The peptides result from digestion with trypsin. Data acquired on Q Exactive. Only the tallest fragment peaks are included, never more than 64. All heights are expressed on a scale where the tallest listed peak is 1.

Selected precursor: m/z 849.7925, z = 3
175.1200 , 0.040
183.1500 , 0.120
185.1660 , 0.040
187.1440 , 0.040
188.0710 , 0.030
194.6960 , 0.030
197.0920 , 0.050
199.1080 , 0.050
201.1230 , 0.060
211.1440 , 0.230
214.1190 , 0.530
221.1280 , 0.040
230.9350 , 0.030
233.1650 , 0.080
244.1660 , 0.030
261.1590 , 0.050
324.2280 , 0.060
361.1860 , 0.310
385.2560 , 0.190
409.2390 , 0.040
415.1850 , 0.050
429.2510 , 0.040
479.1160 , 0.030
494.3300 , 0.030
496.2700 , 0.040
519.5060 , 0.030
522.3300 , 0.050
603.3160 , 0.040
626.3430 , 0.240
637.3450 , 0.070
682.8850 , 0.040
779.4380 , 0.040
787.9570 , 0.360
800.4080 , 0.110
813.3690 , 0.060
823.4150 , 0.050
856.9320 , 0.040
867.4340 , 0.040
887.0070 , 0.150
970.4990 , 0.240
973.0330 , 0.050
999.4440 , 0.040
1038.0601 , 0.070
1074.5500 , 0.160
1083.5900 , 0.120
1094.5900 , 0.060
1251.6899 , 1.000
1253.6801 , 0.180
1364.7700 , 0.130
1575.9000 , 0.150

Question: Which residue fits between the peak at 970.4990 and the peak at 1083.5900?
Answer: Gap: 113.0910 | Match: leucine or isoleucine (L/I) | Residue mass: 113.0841

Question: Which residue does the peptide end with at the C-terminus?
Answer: Arginine, symbol R.

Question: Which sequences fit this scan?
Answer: VNFLEGDPTPLLPALGLYHDPLR
How sure: secure, 99%

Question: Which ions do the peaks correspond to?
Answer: y(1) = 175.1200, int PL-28 = 183.1500, b(2)-17 = 197.0920, int PT = 199.1080, int PL = 211.1440, b(2) = 214.1190, int FL-28 = 233.1650, int FL = 261.1590, int PLL = 324.2280, b(3) = 361.1860, y(3) = 385.2560, int LEGD = 415.1850, int PTPLL = 522.3300, b(5) = 603.3160, y(11)^2 = 626.3430, y(5) = 637.3450, y(12)^2 = 682.8850, y(14)-17^2 = 779.4380, y(14)^2 = 787.9570, y(6) = 800.4080, y(16)^2 = 887.0070, y(8) = 970.4990, y(18)^2 = 973.0330, y(9) = 1083.5900, y(11) = 1251.6899, y(12) = 1364.7700

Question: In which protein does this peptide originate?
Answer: Potassium voltage-gated channel subfamily B member 1 (Kcnb1, Q03717), residues 673 to 695.

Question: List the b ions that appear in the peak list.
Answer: b2, b3 and b5.

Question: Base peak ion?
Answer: m/z 1251.6899 is y(11): the last 11 residues (PALGLYHDPLR), charge 1+.

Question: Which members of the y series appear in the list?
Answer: y1, y3, y5, y6, y8, y9, y11, y12, y14, y16 and y18.